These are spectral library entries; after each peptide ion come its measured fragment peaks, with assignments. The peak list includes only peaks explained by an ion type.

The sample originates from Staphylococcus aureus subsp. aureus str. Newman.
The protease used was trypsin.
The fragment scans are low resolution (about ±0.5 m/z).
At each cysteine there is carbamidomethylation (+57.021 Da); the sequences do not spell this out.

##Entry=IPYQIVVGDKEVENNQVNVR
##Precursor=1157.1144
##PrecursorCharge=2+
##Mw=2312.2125
474.35, 5% = a4
502.25, 17% = b4
615.40, 15% = b5 or y5
714.45, 22% = b6
729.59, 6% = y6
813.54, 17% = b7
843.46, 22% = y7
850.17, 8% = y15++ or b15++
906.79, 8% = y16++
970.81, 19% = y17++
972.69, 24% = y8
985.56, 25% = b9
986.68, 8% = b9 iso1
1052.32, 32% = y18++
1071.68, 30% = y9
1072.59, 7% = y9 iso1
1100.93, 45% = y19++
1200.60, 22% = y10
1201.66, 8% = y10 iso1
1242.75, 7% = b11
1311.85, 5% = y11-NH3
1328.83, 62% = y11
1329.84, 22% = y11 iso1
1341.79, 15% = b12
1342.91, 10% = b12 iso1
1443.74, 22% = y12
1444.81, 9% = y12 iso1
1470.79, 12% = b13
1482.84, 9% = y13-H2O
1483.82, 16% = y13-NH3
1500.81, 100% = y13
1501.83, 68% = y13 iso1
1599.91, 52% = y14
1600.91, 36% = y14 iso1
1698.99, 31% = y15
1700.03, 16% = y15 iso1
1812.06, 10% = y16
$$$$
ID confidence: very high

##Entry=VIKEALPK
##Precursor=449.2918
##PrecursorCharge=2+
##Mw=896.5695
147.13, 1% = y1
185.10, 19% = a2
213.21, 8% = b2
226.11, 5% = y2-H2O
244.14, 17% = y2
343.21, 43% = y6++
357.24, 3% = y3
399.75, 21% = y7++
428.27, 11% = y4
440.16, 16% = precursor-H2O++
442.33, 5% = a4
470.28, 5% = b4
539.40, 5% = y5-H2O
541.48, 2% = b5
557.34, 21% = y5
558.39, 2% = y5 iso1
654.46, 25% = b6
655.49, 2% = b6 iso1
685.47, 100% = y6
686.50, 7% = y6 iso1
751.48, 4% = b7
752.41, 1% = b7 iso1
798.52, 6% = y7
$$$$
ID confidence: very high

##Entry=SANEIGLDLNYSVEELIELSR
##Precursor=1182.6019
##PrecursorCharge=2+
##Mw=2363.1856
504.36, 54% = y4
515.35, 11% = b5
599.43, 10% = y5-H2O
617.34, 12% = y5
730.58, 25% = y6
782.47, 19% = b8-H2O
859.59, 25% = y7
913.32, 14% = b9
988.62, 38% = y8
1087.60, 21% = y9
1103.70, 17% = y19++
1174.82, 20% = y10
1337.77, 49% = y11
1358.83, 21% = b13-H2O
1376.55, 12% = b13
1433.95, 9% = y12-H2O
1451.91, 49% = y12
1505.82, 13% = b14
1565.04, 26% = y13
1662.97, 12% = y14-NH3
1680.07, 50% = y14
1730.91, 8% = b16-NH3
1793.03, 31% = y15
1849.98, 100% = y16
$$$$
ID confidence: very high

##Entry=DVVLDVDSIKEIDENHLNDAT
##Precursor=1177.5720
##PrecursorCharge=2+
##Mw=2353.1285
542.37, 10% = b5
641.31, 10% = b6
670.39, 8% = y6
784.49, 6% = y7
825.46, 7% = b8-H2O
857.48, 8% = y15++
895.46, 9% = y8-H2O
906.92, 9% = y16++
911.70, 19% = b16++
913.41, 20% = y8
1021.06, 9% = y18++
1025.05, 21% = b18++
1028.48, 27% = y9
1029.61, 10% = y9 iso1
1082.83, 100% = b19++
1118.29, 40% = b20++
1141.65, 14% = y10
1142.65, 13% = y10 iso1
1213.76, 10% = b11
1214.70, 5% = b11 iso1
1252.72, 6% = y11-H2O
1270.73, 18% = y11
1326.91, 22% = b12
1327.90, 10% = b12 iso1
1381.75, 6% = y12-NH3
1398.74, 26% = y12
1399.81, 19% = y12 iso1
1441.83, 34% = b13
1442.91, 18% = b13 iso1
1570.93, 5% = b14
1571.86, 6% = b14 iso1
1598.85, 10% = y14
1599.82, 9% = y14 iso1
1684.86, 11% = b15
1713.82, 11% = y15
1812.94, 5% = y16
1821.94, 6% = b16
1928.16, 5% = y17
$$$$
ID confidence: very high

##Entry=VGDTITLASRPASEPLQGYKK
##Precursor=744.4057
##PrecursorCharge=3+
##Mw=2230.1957
272.20, 2% = b3
486.27, 4% = b5
498.91, 2% = b10-H2O++
609.47, 3% = y11++
687.51, 12% = y12++
700.52, 6% = b7
731.16, 24% = y13++
766.67, 39% = y14++
823.18, 31% = y15++
833.49, 4% = y7
873.75, 100% = y16++
930.31, 20% = y17++
980.76, 9% = y18++
1014.69, 3% = b10
1038.37, 8% = y19++
1066.83, 10% = y20++
1217.72, 4% = y11
1218.72, 3% = y11 iso1
$$$$
ID confidence: very high

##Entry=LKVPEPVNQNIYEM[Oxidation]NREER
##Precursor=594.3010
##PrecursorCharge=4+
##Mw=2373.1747
175.11, 2% = y1
242.11, 10% = b2
284.17, 3% = b5++
304.28, 3% = y2
323.17, 4% = b3-H2O
332.81, 8% = b6++
341.32, 7% = b3
382.18, 14% = b7++
439.39, 7% = b8++
490.39, 9% = y7++
503.46, 13% = b9++
537.97, 35% = y12+++
567.35, 22% = b5
571.85, 100% = y8++
628.38, 32% = y9++
678.74, 62% = y16+++
685.46, 65% = y10++
711.76, 46% = y17+++
749.24, 28% = y11++
763.51, 12% = b7
806.49, 92% = y12++
855.78, 6% = y13++
895.59, 5% = y14-H2O++
904.39, 10% = y14++
$$$$
ID confidence: very high